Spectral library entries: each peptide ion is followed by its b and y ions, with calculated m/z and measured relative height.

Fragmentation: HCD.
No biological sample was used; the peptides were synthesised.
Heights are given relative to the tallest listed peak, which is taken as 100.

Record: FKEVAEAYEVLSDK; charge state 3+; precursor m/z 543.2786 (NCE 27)
    147.113 (36) [y1]
    262.140 (9) [y2]
    276.171 (8) [b2]
    281.166 (11) [y5 2+]
    349.172 (50) [y3]
    352.684 (11) [b6 2+]
    388.203 (20) [b7 2+]
    427.219 (28) [y7 2+]
    462.256 (52) [y4]
    504.282 (10) [b4]
    534.256 (19) [b9 2+]
    561.324 (81) [y5]
    575.319 (21) [b5]
    690.367 (100) [y6]
    704.361 (26) [b6]
    775.398 (79) [b7]
    853.430 (48) [y7]
    924.467 (17) [y8]
    938.462 (19) [b8]
    1067.504 (20) [b9]

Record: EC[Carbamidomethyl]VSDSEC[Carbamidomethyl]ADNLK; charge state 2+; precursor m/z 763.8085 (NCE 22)
    147.113 (22) [y1]
    260.197 (13) [y2]
    290.081 (59) [b2]
    374.240 (8) [y3]
    389.149 (32) [b3]
    476.181 (8) [b4]
    489.267 (15) [y4]
    560.304 (15) [y5]
    569.738 (8) [y10 2+]
    619.272 (23) [y11 2+]
    720.334 (49) [y6]
    849.377 (30) [y7]
    936.409 (49) [y8]
    1051.436 (42) [y9]
    1138.468 (100) [y10]
    1237.536 (41) [y11]

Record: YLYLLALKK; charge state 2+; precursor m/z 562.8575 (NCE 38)
    147.113 (46) [y1]
    275.208 (39) [y2]
    277.155 (100) [b2]
    388.292 (21) [y3]
    440.218 (9) [b3]
    459.329 (23) [y4]
    572.413 (35) [y5]
    685.497 (32) [y6]
    848.560 (71) [y7]
    961.644 (14) [y8]

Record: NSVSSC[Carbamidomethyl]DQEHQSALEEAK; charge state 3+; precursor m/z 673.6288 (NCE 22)
    147.113 (2) [y1]
    202.082 (20) [b2]
    218.150 (4) [y2]
    301.151 (27) [b3]
    388.183 (5) [b4]
    476.235 (1) [y4]
    635.307 (3) [y11 2+]
    692.821 (3) [y12 2+]
    747.388 (2) [y7]
    772.836 (7) [y13 2+]
    816.352 (14) [y14 2+]
    859.868 (100) [y15 2+]
    909.402 (17) [y16 2+]
    952.918 (2) [y17 2+]

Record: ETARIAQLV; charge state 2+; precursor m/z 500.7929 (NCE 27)
    118.086 (21) [y1]
    231.098 (3) [b2]
    231.170 (33) [y2]
    321.682 (1) [b6 2+]
    359.229 (3) [y3]
    385.711 (22) [b7 2+]
    430.266 (1) [y4]
    442.253 (9) [b8 2+]
    458.236 (4) [b4]
    571.320 (3) [b5]
    642.357 (17) [b6]
    699.451 (1) [y6]
    770.416 (100) [b7]
    871.536 (1) [y8]
    883.500 (33) [b8]

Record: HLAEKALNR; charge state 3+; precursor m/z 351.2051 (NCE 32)
    175.119 (86) [y1]
    251.150 (74) [b2]
    289.162 (38) [y2]
    290.166 (6) [b5 2+]
    301.193 (8) [y5 2+]
    322.187 (27) [b3]
    402.246 (80) [y3]
    451.230 (19) [b4]
    473.283 (100) [y4]
    601.378 (16) [y5]
    730.421 (10) [y6]

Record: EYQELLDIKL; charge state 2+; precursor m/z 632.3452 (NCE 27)
    132.102 (10) [y1]
    260.197 (100) [y2]
    293.113 (13) [b2]
    373.281 (51) [y3]
    421.172 (14) [b3]
    486.292 (11) [y8 2+]
    488.308 (73) [y4]
    550.214 (11) [b4]
    567.824 (5) [y9 2+]
    601.392 (72) [y5]
    663.298 (11) [b5]
    714.476 (64) [y6]
    776.383 (6) [b6]
    843.519 (81) [y7]
    891.409 (8) [b7]
    971.577 (54) [y8]
    1004.494 (5) [b8]
    1134.641 (2) [y9]

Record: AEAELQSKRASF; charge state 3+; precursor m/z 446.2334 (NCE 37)
    166.086 (100) [y1]
    201.087 (72) [b2]
    253.118 (6) [y2]
    412.225 (4) [y7 2+]
    468.767 (16) [y8 2+]
    480.257 (12) [y4]
    533.288 (10) [y9 2+]
    568.807 (13) [y10 2+]
    608.352 (16) [y5]
    695.383 (95) [y6]
    823.442 (68) [y7]
    936.526 (37) [y8]
    1065.569 (9) [y9]

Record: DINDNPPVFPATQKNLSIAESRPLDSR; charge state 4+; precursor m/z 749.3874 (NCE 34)
    175.119 (4) [y1]
    229.118 (17) [b2]
    262.151 (100) [y2]
    343.161 (8) [b3]
    377.178 (1) [y3]
    415.728 (8) [y7 2+]
    458.188 (8) [b4]
    480.249 (1) [y8 2+]
    515.767 (1) [y9 2+]
    529.293 (2) [y14 3+]
    572.231 (3) [b5]
    572.309 (1) [y10 2+]
    587.315 (4) [y5]
    605.662 (1) [y16 3+]
    615.826 (4) [y11 2+]
    629.341 (1) [y17 3+]
    661.692 (16) [y18 3+]
    672.367 (3) [y12 2+]
    710.715 (12) [y19 3+]
    729.389 (8) [y13 2+]
    743.738 (1) [y20 3+]
    769.386 (1) [b14 2+]
    776.089 (10) [y21 3+]
    793.436 (5) [y14 2+]
    808.440 (44) [y22 3+]
    830.448 (2) [y7]
    835.763 (1) [b23 3+]
    857.466 (3) [y15 2+]
    907.990 (4) [y16 2+]
    943.508 (4) [y17 2+]
    992.035 (32) [y18 2+]
    1065.569 (10) [y19 2+]
    1115.103 (4) [y20 2+]
    1163.629 (9) [y21 2+]
    1212.156 (2) [y22 2+]

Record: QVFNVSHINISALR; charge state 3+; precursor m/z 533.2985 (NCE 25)
    175.119 (2) [y1]
    228.134 (12) [b2]
    288.203 (1) [y2]
    359.240 (4) [y3]
    446.272 (19) [y4]
    462.275 (13) [y8 2+]
    489.246 (1) [b4]
    505.791 (51) [y9 2+]
    555.325 (33) [y10 2+]
    559.356 (6) [y5]
    612.346 (50) [y11 2+]
    673.399 (24) [y6]
    685.881 (100) [y12 2+]
    735.415 (9) [y13 2+]
    786.483 (12) [y7]
    923.542 (4) [y8]
    1010.574 (4) [y9]

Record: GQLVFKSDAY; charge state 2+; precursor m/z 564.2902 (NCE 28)
    182.081 (29) [y1]
    186.087 (100) [b2]
    253.118 (8) [y2]
    299.171 (52) [b3]
    365.674 (1) [y6 2+]
    398.240 (9) [b4]
    415.208 (2) [y7 2+]
    455.177 (2) [y4]
    471.750 (2) [y8 2+]
    473.753 (2) [b9 2+]
    545.308 (2) [b5]
    583.272 (21) [y5]
    730.341 (89) [y6]
    760.435 (1) [b7]
    829.409 (70) [y7]
    875.462 (7) [b8]
    942.493 (63) [y8]
    946.499 (13) [b9]

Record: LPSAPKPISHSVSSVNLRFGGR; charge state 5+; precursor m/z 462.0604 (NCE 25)
    175.119 (4) [y1]
    211.144 (10) [b2]
    297.684 (5) [b6 2+]
    298.176 (2) [b3]
    343.534 (3) [b10 3+]
    369.213 (3) [b4]
    372.545 (6) [b11 3+]
    410.233 (9) [y7 2+]
    459.767 (4) [y8 2+]
    466.266 (4) [b5]
    472.588 (8) [y13 3+]
    501.599 (14) [y14 3+]
    503.283 (24) [y9 2+]
    514.798 (5) [b10 2+]
    539.294 (9) [y15 3+]
    546.799 (100) [y10 2+]
    558.314 (5) [b11 2+]
    571.645 (82) [y16 3+]
    572.321 (38) [b17 3+]
    594.361 (4) [b6]
    596.333 (29) [y11 2+]
    614.343 (6) [y17 3+]
    639.849 (39) [y12 2+]
    646.694 (33) [y18 3+]
    670.373 (16) [y19 3+]
    699.383 (25) [y20 3+]
    708.379 (4) [y13 2+]
    751.895 (9) [y14 2+]
    856.963 (15) [y16 2+]
    857.978 (6) [b17 2+]

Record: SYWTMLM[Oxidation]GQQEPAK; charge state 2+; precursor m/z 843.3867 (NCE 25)
    147.113 (11) [y1]
    218.150 (3) [y2]
    251.103 (14) [b2]
    315.203 (78) [y3]
    437.182 (31) [b3]
    444.245 (24) [y4]
    538.230 (35) [b4]
    572.304 (16) [y5]
    574.776 (9) [y10 2+]
    625.299 (9) [y11 2+]
    669.270 (12) [b5]
    700.362 (6) [y6]
    718.339 (76) [y12 2+]
    757.384 (79) [y7]
    782.354 (20) [b6]
    799.871 (2) [y13 2+]
    904.419 (81) [y8]
    929.390 (16) [b7]
    986.411 (3) [b8]
    1017.503 (100) [y9]
    1114.470 (8) [b9]
    1148.544 (51) [y10]
    1242.528 (8) [b10]
    1249.592 (57) [y11]
    1371.571 (14) [b11]
    1435.671 (7) [y12]

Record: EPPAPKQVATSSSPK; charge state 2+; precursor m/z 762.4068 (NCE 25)
    227.103 (3) [b2]
    244.166 (6) [y2]
    331.198 (2) [y3]
    395.193 (2) [b4]
    505.262 (1) [y5]
    565.314 (7) [y11 2+]
    606.309 (1) [y6]
    649.359 (20) [y13 2+]
    677.346 (2) [y7]
    697.886 (100) [y14 2+]
    776.415 (2) [y8]
    904.473 (3) [y9]
    1032.568 (1) [y10]
    1129.621 (10) [y11]
    1200.658 (2) [y12]
    1280.648 (2) [b13]
    1297.711 (7) [y13]